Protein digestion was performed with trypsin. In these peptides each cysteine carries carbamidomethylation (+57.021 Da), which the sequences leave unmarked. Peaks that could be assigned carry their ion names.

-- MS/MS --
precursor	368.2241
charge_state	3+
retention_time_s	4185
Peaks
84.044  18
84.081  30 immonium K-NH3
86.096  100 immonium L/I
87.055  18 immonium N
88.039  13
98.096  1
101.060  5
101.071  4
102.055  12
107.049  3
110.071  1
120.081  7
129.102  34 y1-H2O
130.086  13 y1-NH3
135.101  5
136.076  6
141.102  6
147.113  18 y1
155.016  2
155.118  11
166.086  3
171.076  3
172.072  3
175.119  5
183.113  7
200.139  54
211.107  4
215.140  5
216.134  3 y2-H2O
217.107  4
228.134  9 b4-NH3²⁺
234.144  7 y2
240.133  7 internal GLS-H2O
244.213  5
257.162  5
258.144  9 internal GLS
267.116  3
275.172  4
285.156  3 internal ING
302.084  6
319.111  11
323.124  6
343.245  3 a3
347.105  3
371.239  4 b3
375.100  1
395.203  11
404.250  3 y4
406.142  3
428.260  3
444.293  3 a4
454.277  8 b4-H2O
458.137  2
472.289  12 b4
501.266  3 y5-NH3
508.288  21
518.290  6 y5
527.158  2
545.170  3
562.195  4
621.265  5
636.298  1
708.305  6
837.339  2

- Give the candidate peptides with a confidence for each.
  RTITINGLSK [0.99]